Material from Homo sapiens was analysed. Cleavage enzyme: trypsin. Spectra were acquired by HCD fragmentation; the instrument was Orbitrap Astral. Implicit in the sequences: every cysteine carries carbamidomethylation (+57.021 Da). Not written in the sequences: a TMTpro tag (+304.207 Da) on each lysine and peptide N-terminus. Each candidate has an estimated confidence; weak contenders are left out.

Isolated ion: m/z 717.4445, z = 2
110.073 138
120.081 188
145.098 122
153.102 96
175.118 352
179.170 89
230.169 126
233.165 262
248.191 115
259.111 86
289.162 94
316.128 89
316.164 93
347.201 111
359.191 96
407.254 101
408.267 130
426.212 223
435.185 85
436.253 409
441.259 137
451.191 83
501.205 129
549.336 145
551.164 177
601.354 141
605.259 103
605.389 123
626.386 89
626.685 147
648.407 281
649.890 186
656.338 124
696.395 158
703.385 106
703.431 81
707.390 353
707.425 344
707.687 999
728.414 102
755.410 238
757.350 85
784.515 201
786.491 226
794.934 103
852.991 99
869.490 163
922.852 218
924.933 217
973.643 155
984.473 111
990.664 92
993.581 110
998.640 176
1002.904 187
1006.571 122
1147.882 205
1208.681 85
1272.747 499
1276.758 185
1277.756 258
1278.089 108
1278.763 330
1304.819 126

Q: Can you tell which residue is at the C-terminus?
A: Arginine (R)

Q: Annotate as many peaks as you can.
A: [(175.118, "y1+"), (316.164, "y3-NH3+"), (408.267, "a1+"), (436.253, "b1+"), (549.336, "b2+"), (648.407, "b3+"), (786.491, "y7+"), (973.643, "b6+"), (998.640, "y9+")]

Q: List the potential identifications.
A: {"MLVVLLQGTR": "near certain"}

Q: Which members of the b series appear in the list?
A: b1, b2, b3 and b6.

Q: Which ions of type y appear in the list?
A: y1, y7 and y9.